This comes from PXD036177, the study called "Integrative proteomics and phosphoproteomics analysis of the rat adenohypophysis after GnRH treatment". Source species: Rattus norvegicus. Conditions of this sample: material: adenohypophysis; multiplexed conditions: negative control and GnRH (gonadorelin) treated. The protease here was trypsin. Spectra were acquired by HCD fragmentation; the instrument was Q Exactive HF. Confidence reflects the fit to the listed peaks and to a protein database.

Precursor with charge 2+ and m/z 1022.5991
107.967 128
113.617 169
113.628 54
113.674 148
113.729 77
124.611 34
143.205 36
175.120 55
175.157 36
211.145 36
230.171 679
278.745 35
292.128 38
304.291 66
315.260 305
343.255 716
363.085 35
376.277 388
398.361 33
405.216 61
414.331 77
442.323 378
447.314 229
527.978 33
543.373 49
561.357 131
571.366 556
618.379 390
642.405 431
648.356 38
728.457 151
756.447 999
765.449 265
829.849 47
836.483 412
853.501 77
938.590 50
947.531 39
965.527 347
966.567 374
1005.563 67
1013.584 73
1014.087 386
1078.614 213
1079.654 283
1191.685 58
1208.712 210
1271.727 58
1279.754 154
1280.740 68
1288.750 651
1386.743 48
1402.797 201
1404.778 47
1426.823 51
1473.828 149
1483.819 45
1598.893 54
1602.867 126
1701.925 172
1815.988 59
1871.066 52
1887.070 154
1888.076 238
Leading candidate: (+229.16)-IVEANPLLEAFGNAK(+229.16) (secure, 99%)
Formula: C88[13C]8H156N20[15N]2O26; Monoisotopic mass: 2043.1770 Da; Intensity explained: 76%; Cleavages seen: 14 of 14; Stretches of unproven order: none
Annotated peaks: 376.277 -> y1 | 447.314 -> y2 | 561.357 -> y3 | 618.379 -> y4 | 765.449 -> y5 | 836.483 -> y6 | 965.527 -> y7 | 1078.614 -> y8 | 1191.685 -> y9 | 1288.750 -> y10 | 1402.797 -> y11 | 1473.828 -> y12 | 1602.867 -> y13 | 1701.925 -> y14 | 343.255 -> b1 | 442.323 -> b2 | 571.366 -> b3 | 642.405 -> b4 | 756.447 -> b5 | 853.501 -> b6 | 1208.712 -> b9 | 1279.754 -> b10 | 1426.823 -> b11 | 1271.727 -> y10-17 | 315.260 -> a1 | 414.331 -> a2 | 543.373 -> a3 | 1013.584 -> precursor-18^2+ | 1014.087 -> precursor-17^2+ | 211.145 -> internal-PL | 230.171 -> intact tag